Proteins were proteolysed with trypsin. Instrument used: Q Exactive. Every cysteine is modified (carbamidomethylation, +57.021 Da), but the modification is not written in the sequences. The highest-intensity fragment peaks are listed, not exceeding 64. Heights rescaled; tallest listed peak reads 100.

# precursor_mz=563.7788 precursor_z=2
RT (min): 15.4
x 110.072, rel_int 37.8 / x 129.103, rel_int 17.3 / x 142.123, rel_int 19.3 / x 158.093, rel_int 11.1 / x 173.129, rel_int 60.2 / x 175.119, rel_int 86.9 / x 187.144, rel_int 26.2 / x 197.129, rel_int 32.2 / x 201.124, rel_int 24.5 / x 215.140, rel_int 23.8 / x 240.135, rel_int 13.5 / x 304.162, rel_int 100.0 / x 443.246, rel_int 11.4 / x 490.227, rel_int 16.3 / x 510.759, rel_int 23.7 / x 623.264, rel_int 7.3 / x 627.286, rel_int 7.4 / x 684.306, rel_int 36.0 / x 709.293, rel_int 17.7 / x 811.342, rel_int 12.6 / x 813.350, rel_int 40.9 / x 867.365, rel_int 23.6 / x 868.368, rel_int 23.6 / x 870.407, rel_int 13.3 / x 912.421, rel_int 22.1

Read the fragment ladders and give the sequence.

With m/z 563.7788 and charge 2+, the precursor has a neutral mass of 1125.543 Da.

y ladder, read from the C-terminal end, beginning with water plus a proton (19.018):
y1 175.119: +156.101 = R
y2 304.162: +129.043 = E
y? 490.227: +186.065 = perhaps W, or A + D, or E + G (order unknown)
y? 627.286: +137.059 = H
y? 684.306: +57.020 = G
y? 813.350: +129.044 = E
y? 912.421: +99.071 = V
Interval from the last y ion to the full peptide (MH+): 214.13 = perhaps L/I + T (order unknown)

These steps get as far as [214.13 Da]VEGH[186.065 Da]ER, leaving the gaps open.

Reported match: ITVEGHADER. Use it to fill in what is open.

214.13: IT, 214.132 by calculation
186.065: AD, 186.064 by calculation
Calculated mass 1125.541 Da; observed 1125.543 Da.

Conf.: high, 99%
Peak identities: 110.072 (Imm-H) | 158.093 (y1-NH3) | 173.129 (internal TV-CO) | 175.119 (y1) | 187.144 (a2) | 197.129 (b2-H2O) | 201.124 (internal TV) | 215.140 (b2) | 304.162 (y2) | 490.227 (y4) | 627.286 (y5) | 684.306 (y6) | 813.350 (y7) | 912.421 (y8)